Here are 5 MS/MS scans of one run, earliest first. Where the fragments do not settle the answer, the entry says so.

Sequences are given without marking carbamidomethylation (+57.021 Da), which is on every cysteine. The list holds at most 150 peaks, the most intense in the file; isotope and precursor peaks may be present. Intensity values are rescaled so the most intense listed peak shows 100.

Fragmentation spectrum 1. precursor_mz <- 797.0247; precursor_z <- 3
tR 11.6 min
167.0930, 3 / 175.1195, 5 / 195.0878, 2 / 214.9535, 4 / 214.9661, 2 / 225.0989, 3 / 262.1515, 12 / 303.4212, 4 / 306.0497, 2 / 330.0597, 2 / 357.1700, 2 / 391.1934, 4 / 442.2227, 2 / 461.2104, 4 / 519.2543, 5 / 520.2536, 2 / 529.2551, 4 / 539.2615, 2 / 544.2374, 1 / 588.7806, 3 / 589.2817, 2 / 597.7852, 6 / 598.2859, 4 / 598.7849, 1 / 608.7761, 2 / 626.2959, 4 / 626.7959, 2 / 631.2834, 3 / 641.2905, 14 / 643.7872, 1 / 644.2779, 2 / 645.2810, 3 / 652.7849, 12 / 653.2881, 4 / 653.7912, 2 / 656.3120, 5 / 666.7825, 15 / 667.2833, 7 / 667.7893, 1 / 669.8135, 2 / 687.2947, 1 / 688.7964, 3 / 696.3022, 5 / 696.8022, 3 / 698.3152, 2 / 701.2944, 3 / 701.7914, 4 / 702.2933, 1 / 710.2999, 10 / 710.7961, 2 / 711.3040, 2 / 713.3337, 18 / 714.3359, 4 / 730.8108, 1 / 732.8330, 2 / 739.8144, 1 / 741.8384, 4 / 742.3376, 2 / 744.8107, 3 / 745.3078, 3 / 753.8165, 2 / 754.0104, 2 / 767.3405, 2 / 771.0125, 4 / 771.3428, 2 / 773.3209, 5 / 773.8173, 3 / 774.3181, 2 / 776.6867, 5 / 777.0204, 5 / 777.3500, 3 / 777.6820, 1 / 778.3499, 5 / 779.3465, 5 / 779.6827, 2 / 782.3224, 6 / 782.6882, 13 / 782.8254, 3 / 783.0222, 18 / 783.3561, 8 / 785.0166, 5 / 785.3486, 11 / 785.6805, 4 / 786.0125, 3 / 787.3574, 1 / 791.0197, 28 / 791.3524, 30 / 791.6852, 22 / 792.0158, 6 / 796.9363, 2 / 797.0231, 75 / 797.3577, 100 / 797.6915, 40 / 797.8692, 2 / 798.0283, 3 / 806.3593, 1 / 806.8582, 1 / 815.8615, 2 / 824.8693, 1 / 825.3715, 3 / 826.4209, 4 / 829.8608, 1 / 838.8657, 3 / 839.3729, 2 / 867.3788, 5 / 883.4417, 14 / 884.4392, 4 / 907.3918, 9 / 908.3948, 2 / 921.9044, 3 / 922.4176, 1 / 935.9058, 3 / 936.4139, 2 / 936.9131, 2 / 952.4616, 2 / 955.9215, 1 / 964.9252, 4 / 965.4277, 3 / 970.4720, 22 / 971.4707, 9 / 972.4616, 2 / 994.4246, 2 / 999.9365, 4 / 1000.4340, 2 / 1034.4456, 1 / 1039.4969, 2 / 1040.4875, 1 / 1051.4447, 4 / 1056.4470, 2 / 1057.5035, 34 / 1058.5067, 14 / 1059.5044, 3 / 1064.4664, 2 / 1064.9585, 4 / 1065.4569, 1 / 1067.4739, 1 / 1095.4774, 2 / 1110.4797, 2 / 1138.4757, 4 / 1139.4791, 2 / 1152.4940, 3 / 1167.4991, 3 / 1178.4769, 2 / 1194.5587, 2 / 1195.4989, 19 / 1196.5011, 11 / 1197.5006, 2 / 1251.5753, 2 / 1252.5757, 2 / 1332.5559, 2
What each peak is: 175.1195 = y1, 262.1515 = y2, 391.1934 = y3, 519.2543 = y4, 656.3120 = y5, 713.3337 = y6, 357.1700 = y6^2, 826.4209 = y7, 883.4417 = y8, 442.2227 = y8^2, 970.4720 = y9, 1057.5035 = y10, 529.2551 = y10^2, 1194.5587 = y11, 597.7852 = y11^2, 1251.5753 = y12, 626.2959 = y12^2, 669.8135 = y13^2, 741.8384 = y15^2, 806.3593 = y16^2, 964.9252 = y19^2, 461.2104 = b4, 778.3499 = b7, 907.3918 = b8, 994.4246 = b9, 1051.4447 = b10, 1138.4757 = b11, 1195.4989 = b12, 1332.5559 = b13, 666.7825 = b13^2, 710.2999 = b14^2, 753.8165 = b15^2, 782.3224 = b16^2, 838.8657 = b17^2, 867.3788 = b18^2, 935.9058 = b19^2, 999.9365 = b20^2, 1064.4664 = b21^2, 696.3022 = y6-NH3, 952.4616 = y9-H2O, 1039.4969 = y10-H2O, 588.7806 = y11-H2O^2, 732.8330 = y15-H2O^2, 955.9215 = y19-H2O^2, 1178.4769 = b12-NH3, 701.2944 = b14-H2O^2, 701.7914 = b14-NH3^2, 744.8107 = b15-H2O^2, 773.3209 = b16-H2O^2, 829.8608 = b17-H2O^2, 1110.4797 = a11, 1167.4991 = a12, 791.0197 = precursor-H2O^3, 797.0231 = precursor^3, 167.0930 = int(GH-CO), 195.0878 = int(GH), 225.0989 = int(HS), 520.2536 = y4 13C, 589.2817 = y11-H2O^2 13C, 598.2859 = y11^2 13C, 598.7849 = y11^2 13C2, 626.7959 = y12^2 13C, 667.2833 = b13^2 13C, 667.7893 = b13^2 13C2, 702.2933 = b14-NH3^2 13C, 710.7961 = b14^2 13C, 711.3040 = b14^2 13C2, 714.3359 = y6 13C, 742.3376 = y15^2 13C, 745.3078 = b15-H2O^2 13C, 773.8173 = b16-H2O^2 13C, 774.3181 = b16-H2O^2 13C2, 779.3465 = b7 13C, 782.8254 = b16^2 13C, 791.3524 = precursor-H2O^3 13C, 791.6852 = precursor-H2O^3 13C2, 792.0158 = precursor-H2O^3 13C3, 797.3577 = precursor^3 13C, 797.6915 = precursor^3 13C2, 798.0283 = precursor^3 13C3, 806.8582 = y16^2 13C, 839.3729 = b17^2 13C, 884.4392 = y8 13C, 908.3948 = b8 13C, 936.4139 = b19^2 13C, 936.9131 = b19^2 13C2, 965.4277 = y19^2 13C, 971.4707 = y9 13C, 1000.4340 = b20^2 13C, 1058.5067 = y10 13C, 1059.5044 = y10 13C2, 1139.4791 = b11 13C, 1196.5011 = b12 13C, 1197.5006 = b12 13C2, 1252.5757 = y12 13C
Match: (+43.01)-SSSRGPYESGSGHSSGLGHQESR
ID confidence: 85%
Next best: none
Chemical formula: C94H145N35O39; Monoisotopic mass: 2388.0439 Da; Protein match: Hornerin (HRNR, Q86YZ3)

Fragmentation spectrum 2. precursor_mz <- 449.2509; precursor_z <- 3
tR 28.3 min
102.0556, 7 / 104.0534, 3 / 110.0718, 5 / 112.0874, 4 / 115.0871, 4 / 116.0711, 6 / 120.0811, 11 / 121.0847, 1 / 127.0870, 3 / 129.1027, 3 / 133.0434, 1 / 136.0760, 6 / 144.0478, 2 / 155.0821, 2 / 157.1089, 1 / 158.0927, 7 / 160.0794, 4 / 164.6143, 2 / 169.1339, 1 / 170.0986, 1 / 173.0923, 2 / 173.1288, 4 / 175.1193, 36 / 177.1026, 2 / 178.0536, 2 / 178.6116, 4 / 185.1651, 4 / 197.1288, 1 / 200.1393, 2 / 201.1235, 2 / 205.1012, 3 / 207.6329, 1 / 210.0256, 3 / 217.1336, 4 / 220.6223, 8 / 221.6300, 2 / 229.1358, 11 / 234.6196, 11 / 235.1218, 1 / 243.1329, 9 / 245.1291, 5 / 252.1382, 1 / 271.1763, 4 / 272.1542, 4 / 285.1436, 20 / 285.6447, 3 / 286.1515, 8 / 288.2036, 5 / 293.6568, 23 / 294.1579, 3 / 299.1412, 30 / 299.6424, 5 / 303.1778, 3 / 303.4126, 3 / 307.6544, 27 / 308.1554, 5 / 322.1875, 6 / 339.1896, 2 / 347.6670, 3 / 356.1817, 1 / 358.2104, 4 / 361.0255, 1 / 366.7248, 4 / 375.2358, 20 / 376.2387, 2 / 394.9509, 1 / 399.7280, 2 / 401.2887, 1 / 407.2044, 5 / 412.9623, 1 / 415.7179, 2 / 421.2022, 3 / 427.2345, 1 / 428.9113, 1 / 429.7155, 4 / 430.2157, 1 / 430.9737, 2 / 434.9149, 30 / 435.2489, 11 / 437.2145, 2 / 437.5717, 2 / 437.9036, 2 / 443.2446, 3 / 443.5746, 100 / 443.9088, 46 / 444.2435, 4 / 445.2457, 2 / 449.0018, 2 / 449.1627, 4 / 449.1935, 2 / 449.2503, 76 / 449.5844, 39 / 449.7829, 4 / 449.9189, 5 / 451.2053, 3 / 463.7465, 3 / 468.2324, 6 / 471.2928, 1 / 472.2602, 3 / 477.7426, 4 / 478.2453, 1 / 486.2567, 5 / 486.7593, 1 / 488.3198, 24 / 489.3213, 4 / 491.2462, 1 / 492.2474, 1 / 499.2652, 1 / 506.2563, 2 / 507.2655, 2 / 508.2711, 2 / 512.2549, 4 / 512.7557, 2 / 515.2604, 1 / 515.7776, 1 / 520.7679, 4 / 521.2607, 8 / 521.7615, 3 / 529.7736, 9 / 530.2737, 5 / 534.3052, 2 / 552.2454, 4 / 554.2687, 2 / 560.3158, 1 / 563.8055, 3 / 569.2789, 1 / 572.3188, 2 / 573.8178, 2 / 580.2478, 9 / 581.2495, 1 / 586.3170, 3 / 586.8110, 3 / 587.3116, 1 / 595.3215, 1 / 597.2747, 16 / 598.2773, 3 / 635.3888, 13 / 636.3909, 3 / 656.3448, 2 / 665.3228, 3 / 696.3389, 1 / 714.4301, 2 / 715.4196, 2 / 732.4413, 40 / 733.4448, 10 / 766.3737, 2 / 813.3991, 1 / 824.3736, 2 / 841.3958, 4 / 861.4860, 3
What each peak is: 175.1193 = y1, 288.2036 = y2, 375.2358 = y3, 488.3198 = y4, 635.3888 = y5, 732.4413 = y6, 366.7248 = y6^2, 861.4860 = y7, 573.8178 = y9^2, 178.6116 = b2^2, 243.1329 = b3^2, 307.6544 = b4^2, 356.1817 = b5^2, 429.7155 = b6^2, 486.2567 = b7^2, 529.7736 = b8^2, 586.3170 = b9^2, 157.1089 = y1-H2O, 158.0927 = y1-NH3, 271.1763 = y2-NH3, 358.2104 = y3-NH3, 471.2928 = y4-NH3, 714.4301 = y6-H2O, 715.4196 = y6-NH3, 339.1896 = b2-NH3, 170.0986 = b2-NH3^2, 468.2324 = b3-NH3, 234.6196 = b3-NH3^2, 597.2747 = b4-NH3, 299.1412 = b4-NH3^2, 347.6670 = b5-NH3^2, 841.3958 = b6-NH3, 421.2022 = b6-NH3^2, 477.7426 = b7-NH3^2, 520.7679 = b8-H2O^2, 521.2607 = b8-NH3^2, 443.2446 = precursor-H2O^3, 443.5746 = precursor-NH3^3, 449.2503 = precursor^3, 173.1288 = int(LS-CO), 201.1235 = int(LS), 217.1336 = int(PF-CO), 245.1291 = int(PF), 286.1515 = int(RE), 445.2457 = int(PFLS), 102.0556 = imm(E), 112.0874 = imm(R-NH3), 120.0811 = imm(F), 121.0847 = imm(F) 13C, 235.1218 = b3-NH3^2 13C, 299.6424 = b4-NH3^2 13C, 308.1554 = b4^2 13C, 376.2387 = y3 13C, 430.2157 = b6^2 13C, 443.9088 = precursor-NH3^3 13C, 444.2435 = precursor-NH3^3 13C2, 449.5844 = precursor^3 13C, 449.9189 = precursor^3 13C2, 478.2453 = b7-NH3^2 13C, 486.7593 = b7^2 13C, 489.3213 = y4 13C, 521.7615 = b8-NH3^2 13C, 530.2737 = b8^2 13C, 598.2773 = b4-NH3 13C, 636.3909 = y5 13C, 733.4448 = y6 13C
Match: (+43.01)-RREEPFLSLR
ID confidence: 90%
Next best: none
Chemical formula: C58H96N20O17; Monoisotopic mass: 1344.7262 Da; Protein match: YokE-like PH domain-containing protein (NITINOP_1903, A0A0S4KWS4)

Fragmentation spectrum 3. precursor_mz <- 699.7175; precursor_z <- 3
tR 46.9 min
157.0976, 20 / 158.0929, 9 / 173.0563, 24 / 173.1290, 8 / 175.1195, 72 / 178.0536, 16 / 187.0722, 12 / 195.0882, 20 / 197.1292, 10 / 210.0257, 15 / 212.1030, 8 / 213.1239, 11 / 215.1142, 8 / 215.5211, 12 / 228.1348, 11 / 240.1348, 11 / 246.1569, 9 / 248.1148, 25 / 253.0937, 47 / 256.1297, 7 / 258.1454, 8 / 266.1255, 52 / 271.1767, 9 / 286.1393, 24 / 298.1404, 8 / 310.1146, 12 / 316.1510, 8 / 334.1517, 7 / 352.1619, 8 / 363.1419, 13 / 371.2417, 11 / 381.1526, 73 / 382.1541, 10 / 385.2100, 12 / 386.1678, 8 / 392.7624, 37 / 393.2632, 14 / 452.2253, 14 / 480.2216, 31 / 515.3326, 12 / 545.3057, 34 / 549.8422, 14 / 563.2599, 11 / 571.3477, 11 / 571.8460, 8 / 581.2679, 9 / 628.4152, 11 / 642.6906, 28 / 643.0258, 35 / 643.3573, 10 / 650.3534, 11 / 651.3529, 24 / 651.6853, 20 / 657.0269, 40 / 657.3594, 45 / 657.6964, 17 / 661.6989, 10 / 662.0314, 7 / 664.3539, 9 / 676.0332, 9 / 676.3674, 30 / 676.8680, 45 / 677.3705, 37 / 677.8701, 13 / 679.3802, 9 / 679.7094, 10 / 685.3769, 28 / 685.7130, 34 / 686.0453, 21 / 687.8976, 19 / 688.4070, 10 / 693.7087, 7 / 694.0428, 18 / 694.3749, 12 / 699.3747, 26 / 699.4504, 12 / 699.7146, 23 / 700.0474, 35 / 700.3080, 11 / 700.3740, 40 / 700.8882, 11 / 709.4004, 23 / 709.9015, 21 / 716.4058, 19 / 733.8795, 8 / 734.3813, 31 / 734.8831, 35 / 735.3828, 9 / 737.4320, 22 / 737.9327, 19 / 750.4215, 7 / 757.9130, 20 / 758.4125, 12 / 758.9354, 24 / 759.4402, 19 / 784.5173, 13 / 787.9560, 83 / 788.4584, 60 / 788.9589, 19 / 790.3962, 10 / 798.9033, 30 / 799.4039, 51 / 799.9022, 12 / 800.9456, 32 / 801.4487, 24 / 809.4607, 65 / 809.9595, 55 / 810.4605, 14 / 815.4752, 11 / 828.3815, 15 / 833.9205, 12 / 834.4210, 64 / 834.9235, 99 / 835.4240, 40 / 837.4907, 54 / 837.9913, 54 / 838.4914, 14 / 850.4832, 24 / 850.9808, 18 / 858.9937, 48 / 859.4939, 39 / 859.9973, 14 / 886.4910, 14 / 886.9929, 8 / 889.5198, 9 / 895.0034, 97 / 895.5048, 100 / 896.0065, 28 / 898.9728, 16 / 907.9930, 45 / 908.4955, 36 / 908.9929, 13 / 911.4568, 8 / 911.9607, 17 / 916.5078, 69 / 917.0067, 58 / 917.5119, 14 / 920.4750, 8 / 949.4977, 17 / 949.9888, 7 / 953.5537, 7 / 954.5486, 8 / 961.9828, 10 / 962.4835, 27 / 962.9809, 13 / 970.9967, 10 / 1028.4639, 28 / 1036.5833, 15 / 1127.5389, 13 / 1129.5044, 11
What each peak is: 175.1195 = y1, 515.3326 = y5, 628.4152 = y6, 784.5173 = y7, 392.7624 = y7^2, 571.3477 = y10^2, 709.4004 = y12^2, 758.9354 = y13^2, 809.4607 = y14^2, 858.9937 = y15^2, 916.5078 = y16^2, 657.0269 = y17^3, 676.0332 = y18^3, 266.1255 = b3, 381.1526 = b4, 480.2216 = b5, 581.2679 = b6, 158.0929 = y1-NH3, 271.1767 = y2-NH3, 953.5537 = y9-NH3, 750.4215 = y13-NH3^2, 800.9456 = y14-NH3^2, 850.4832 = y15-NH3^2, 907.9930 = y16-NH3^2, 248.1148 = b3-H2O, 363.1419 = b4-H2O, 563.2599 = b6-H2O, 452.2253 = a5, 693.7087 = precursor-H2O^3, 694.0428 = precursor-NH3^3, 699.7146 = precursor^3, 228.1348 = int(IGG), 298.1404 = int(DVT-H2O), 310.1146 = int(GHD), 316.1510 = int(DVT), 352.1619 = int(HDV), 382.1541 = b4 13C, 393.2632 = y7^2 13C, 571.8460 = y10^2 13C, 657.3594 = y17^3 13C, 657.6964 = y17^3 13C2, 694.3749 = precursor-NH3^3 13C, 700.0474 = precursor^3 13C, 709.9015 = y12^2 13C, 759.4402 = y13^2 13C, 801.4487 = y14-NH3^2 13C, 809.9595 = y14^2 13C, 810.4605 = y14^2 13C2, 850.9808 = y15-NH3^2 13C, 859.4939 = y15^2 13C, 859.9973 = y15^2 13C2, 908.4955 = y16-NH3^2 13C, 908.9929 = y16-NH3^2 13C2, 917.0067 = y16^2 13C, 917.5119 = y16^2 13C2, 954.5486 = y9-NH3 13C
Match: AGHDVTVFEK(+43.01)ADRIGGLLR
ID confidence: 85%
Next best: none
Chemical formula: C91H149N29O28; Monoisotopic mass: 2096.1127 Da; Protein match: Glutamate synthase [NADPH] small chain (gltD, A0A0S4KYR9)

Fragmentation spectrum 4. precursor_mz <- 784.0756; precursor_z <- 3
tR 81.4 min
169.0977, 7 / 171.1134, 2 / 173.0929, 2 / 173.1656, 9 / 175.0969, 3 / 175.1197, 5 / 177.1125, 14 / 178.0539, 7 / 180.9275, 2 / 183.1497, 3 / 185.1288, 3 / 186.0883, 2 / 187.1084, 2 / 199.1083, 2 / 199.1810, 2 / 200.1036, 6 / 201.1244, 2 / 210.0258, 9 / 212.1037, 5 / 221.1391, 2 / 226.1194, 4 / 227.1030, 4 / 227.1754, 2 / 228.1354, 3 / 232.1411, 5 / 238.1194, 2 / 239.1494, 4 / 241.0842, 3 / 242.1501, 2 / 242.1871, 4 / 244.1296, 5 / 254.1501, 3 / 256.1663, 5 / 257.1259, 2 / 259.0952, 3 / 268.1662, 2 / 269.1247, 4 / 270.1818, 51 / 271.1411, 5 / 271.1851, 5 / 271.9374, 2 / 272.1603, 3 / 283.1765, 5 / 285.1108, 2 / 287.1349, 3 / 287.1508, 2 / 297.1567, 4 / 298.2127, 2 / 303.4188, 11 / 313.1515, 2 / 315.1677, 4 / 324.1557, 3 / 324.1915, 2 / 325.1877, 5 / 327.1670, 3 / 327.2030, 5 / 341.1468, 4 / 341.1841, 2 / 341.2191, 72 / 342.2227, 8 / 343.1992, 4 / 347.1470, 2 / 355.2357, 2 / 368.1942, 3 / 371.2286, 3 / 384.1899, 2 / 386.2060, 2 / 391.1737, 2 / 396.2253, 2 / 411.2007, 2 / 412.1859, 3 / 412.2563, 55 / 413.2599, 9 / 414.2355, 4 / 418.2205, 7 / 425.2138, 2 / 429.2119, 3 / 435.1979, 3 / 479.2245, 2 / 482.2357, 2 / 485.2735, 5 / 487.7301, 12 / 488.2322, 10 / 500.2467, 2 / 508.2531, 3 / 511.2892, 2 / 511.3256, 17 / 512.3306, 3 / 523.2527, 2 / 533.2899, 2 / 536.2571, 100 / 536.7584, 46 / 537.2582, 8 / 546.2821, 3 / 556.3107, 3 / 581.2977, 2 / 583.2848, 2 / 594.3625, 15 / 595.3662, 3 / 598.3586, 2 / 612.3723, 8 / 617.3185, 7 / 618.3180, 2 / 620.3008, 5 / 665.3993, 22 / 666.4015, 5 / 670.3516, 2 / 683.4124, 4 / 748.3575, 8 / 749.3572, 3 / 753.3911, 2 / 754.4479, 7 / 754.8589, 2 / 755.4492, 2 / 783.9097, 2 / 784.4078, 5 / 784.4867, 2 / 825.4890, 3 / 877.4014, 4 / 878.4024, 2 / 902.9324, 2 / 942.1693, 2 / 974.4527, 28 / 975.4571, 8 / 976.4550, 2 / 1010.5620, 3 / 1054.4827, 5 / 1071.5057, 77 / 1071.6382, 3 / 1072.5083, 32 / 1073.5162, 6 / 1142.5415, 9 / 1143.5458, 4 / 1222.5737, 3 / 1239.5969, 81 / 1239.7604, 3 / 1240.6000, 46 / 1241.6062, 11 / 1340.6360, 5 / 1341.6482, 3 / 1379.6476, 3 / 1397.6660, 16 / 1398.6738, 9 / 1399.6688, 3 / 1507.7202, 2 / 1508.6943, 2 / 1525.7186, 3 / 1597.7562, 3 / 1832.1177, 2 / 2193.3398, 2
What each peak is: 175.1197 = y1, 232.1411 = y2, 418.2205 = y3, 546.2821 = y4, 617.3185 = y5, 748.3575 = y6, 877.4014 = y7, 974.4527 = y8, 487.7301 = y8^2, 1071.5057 = y9, 536.2571 = y9^2, 1142.5415 = y10, 1239.5969 = y11, 620.3008 = y11^2, 1340.6360 = y12, 1397.6660 = y13, 1525.7186 = y14, 270.1818 = b2, 341.2191 = b3, 412.2563 = b4, 511.3256 = b5, 612.3723 = b6, 683.4124 = b7, 754.4479 = b8, 825.4890 = b9, 1010.5620 = b11, 1054.4827 = y9-NH3, 1222.5737 = y11-NH3, 1379.6476 = y13-H2O, 1507.7202 = y14-H2O, 1508.6943 = y14-NH3, 754.8589 = y14-NH3^2, 594.3625 = b6-H2O, 665.3993 = b7-H2O, 242.1871 = a2, 169.0977 = int(PA), 171.1134 = int(AV), 173.0929 = int(TA), 185.1288 = int(IA), 186.0883 = int(QG), 199.1083 = int(TP), 200.1036 = int(AQ), 201.1244 = int(VT), 226.1194 = int(TAA-H2O), 227.1030 = int(PE), 242.1501 = int(AAV), 244.1296 = int(TAA), 254.1501 = int(AVT-H2O), 256.1663 = int(IAA), 257.1259 = int(AQG), 269.1247 = int(QGT-H2O), 271.1411 = int(AAQ), 272.1603 = int(AVT), 287.1349 = int(QGT), 315.1677 = int(TAAA), 324.1557 = int(PPE), 327.1670 = int(GTPA), 343.1992 = int(AAVT), 355.2357 = int(IAAV), 384.1899 = int(QGTP), 271.1851 = b2 13C, 342.2227 = b3 13C, 413.2599 = b4 13C, 488.2322 = y8^2 13C, 512.3306 = b5 13C, 536.7584 = y9^2 13C, 537.2582 = y9^2 13C2, 595.3662 = b6-H2O 13C, 618.3180 = y5 13C, 666.4015 = b7-H2O 13C, 749.3572 = y6 13C, 755.4492 = b8 13C, 878.4024 = y7 13C, 975.4571 = y8 13C, 976.4550 = y8 13C2, 1072.5083 = y9 13C, 1073.5162 = y9 13C2, 1143.5458 = y10 13C, 1240.6000 = y11 13C, 1241.6062 = y11 13C2, 1341.6482 = y12 13C, 1398.6738 = y13 13C, 1399.6688 = y13 13C2
Match: (+43.01)-IIAAVTAAAQGTPAPPEMAQWGR
ID confidence: 90%
Next best: none
Chemical formula: C103H164N30O31S; Monoisotopic mass: 2349.1899 Da; Protein match: Urate oxidase N-terminal domain-containing protein (NITINOP_0979, A0A0S4KWG3)

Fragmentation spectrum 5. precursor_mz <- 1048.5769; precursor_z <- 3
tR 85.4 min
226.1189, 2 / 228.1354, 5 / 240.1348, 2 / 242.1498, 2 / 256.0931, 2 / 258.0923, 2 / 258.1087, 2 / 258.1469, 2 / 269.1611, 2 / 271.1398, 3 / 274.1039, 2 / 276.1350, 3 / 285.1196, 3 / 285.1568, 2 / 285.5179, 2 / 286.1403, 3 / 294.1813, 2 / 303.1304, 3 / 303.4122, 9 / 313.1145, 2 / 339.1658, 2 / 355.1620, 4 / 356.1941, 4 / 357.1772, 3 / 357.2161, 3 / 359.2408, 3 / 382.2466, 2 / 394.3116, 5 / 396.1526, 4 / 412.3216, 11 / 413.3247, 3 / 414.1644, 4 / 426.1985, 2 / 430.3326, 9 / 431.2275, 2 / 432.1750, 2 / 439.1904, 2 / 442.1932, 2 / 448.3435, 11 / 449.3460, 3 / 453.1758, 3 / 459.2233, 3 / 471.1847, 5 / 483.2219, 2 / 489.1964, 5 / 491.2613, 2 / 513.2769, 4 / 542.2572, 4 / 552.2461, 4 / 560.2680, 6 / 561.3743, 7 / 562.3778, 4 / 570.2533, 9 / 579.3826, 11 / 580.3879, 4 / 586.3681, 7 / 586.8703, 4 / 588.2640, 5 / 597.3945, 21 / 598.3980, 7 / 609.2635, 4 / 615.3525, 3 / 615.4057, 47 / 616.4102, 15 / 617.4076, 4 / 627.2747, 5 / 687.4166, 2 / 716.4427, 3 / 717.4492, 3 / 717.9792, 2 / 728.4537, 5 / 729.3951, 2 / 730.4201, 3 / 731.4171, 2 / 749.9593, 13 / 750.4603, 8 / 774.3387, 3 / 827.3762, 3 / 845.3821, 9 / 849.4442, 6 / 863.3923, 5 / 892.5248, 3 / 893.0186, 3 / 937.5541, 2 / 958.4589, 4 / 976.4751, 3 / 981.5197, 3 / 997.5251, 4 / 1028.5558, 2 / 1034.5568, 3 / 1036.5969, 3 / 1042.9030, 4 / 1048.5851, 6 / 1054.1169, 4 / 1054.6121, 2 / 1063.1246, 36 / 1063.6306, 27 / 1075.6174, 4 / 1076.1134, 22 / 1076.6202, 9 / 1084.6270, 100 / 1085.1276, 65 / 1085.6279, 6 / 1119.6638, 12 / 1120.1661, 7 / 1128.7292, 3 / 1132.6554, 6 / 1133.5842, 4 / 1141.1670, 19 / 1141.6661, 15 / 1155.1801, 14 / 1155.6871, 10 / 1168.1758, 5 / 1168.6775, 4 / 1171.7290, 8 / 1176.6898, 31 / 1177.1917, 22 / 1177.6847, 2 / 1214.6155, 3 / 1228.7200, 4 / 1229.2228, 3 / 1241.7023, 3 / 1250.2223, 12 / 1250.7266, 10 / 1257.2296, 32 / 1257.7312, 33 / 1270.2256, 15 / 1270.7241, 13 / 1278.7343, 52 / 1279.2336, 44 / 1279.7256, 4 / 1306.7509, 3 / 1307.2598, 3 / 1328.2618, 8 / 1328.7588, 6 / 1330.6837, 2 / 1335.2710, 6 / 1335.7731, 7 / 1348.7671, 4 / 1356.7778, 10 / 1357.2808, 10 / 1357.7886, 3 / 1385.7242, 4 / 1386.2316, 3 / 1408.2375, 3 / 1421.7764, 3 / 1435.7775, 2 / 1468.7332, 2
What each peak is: no assignments
Match: unassigned

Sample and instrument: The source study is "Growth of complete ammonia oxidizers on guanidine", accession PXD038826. The sample analysed here came from Candidatus Nitrospira inopinata. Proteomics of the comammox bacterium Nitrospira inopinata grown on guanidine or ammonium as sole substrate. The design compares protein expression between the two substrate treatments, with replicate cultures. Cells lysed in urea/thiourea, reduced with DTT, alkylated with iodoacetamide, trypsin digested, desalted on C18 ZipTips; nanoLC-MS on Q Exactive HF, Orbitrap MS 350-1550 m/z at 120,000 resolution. Enzymatic digestion was performed using trypsin. Precursors were fragmented using HCD; instrument: Q Exactive HF.